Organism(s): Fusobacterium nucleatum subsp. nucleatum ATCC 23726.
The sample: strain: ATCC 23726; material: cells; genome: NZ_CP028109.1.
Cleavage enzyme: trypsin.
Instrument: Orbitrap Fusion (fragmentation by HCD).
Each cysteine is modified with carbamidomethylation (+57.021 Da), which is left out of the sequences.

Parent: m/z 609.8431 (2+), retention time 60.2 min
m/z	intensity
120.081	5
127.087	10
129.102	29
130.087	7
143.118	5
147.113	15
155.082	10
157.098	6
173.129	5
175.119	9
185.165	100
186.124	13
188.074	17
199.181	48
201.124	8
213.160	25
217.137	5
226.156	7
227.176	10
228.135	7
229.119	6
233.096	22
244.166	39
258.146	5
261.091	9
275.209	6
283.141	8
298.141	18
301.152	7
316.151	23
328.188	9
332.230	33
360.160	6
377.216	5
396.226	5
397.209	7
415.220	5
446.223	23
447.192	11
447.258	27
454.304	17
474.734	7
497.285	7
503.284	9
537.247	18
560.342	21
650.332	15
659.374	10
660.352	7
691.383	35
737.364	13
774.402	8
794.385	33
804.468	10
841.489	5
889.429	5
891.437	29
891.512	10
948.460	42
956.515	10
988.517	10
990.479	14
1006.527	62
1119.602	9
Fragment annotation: 147.113 y1 +K, 275.209 y2 +K, 332.230 y3 +G, 447.258 y4 +D, 560.342 y5 +L, 691.383 y6 +M, 804.468 y7 +I, 1006.527 y9 +N[+0.9840]S, 1119.602 y10 +I, 213.160 b2 +VI, 328.188 b3 +N[+0.9840], 415.220 b4 +S, 129.102 y1-18, 130.087 y1-17, 988.517 y9-18, 397.209 b4-18, 185.165 a2, 298.141 internal IN[+0.9840]S-18, 301.152 internal DGK, 316.151 internal IN[+0.9840]S, 360.160 internal MLD, 447.192 internal N[+0.9840]SIM
Peptide call: VIN[+0.9840]SIMLDGKK
Confidence in the match: 0.99
Calculated monoisotopic mass: 1217.6690 Da | Error: +2.2 ppm | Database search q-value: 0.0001 | Source protein: Small ribosomal subunit protein uS7 (rpsG, Q8RIM0) | Location: 26-36 | Species: Fusobacterium nucleatum